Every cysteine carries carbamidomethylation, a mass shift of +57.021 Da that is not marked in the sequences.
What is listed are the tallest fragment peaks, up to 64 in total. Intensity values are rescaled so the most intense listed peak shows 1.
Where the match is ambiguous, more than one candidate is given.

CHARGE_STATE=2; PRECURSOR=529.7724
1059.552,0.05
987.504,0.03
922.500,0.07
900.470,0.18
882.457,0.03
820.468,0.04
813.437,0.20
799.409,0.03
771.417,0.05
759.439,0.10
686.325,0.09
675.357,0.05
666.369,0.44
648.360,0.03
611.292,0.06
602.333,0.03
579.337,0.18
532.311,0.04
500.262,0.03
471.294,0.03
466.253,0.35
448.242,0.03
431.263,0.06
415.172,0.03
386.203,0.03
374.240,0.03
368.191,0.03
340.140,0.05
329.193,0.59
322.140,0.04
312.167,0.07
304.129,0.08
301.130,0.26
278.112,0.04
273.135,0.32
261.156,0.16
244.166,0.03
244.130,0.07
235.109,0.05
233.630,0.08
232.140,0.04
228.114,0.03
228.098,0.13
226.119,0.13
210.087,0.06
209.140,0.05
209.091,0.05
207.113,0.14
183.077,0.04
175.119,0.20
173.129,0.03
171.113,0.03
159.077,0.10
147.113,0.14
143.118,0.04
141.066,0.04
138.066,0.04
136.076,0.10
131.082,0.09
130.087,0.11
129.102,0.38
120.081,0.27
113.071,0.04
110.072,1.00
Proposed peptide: ASSFSIHPGR 0.99
PTMs: none
Precursor mass error: -0.2 ppm
Intensity explained: 58%
Backbone bonds with an ion: 9 of 9
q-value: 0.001
Precursor neutral mass: 1057.530 Da
Peaks accounted for:
175.119,y1
232.140,y2
329.193,y3
466.253,y4
579.337,y5
666.369,y6
813.437,y7
900.470,y8
987.504,y9
159.077,b2
312.167,y3-NH3
448.242,y4-H2O
648.360,y6-H2O
882.457,y8-H2O
141.066,b2-H2O
228.098,b3-H2O
131.082,a2
207.113,int. SF-CO
235.109,int. SF
304.129,int. SSF-H2O
322.140,int. SSF
110.072,H immonium
120.081,F immonium

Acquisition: Organisms in this study: Spodoptera frugiperda and Trichoplusia ni. Experimental condition: strain: Sf21; material: cells; extract: tryptic peptides, high pH reversed-phase prefractionated; method: MaxQuant Andromeda peak list, HCD FTMS. Protein digestion was performed with trypsin. Where isotope peaks gave a fragment's charge, it was converted to its singly charged m/z.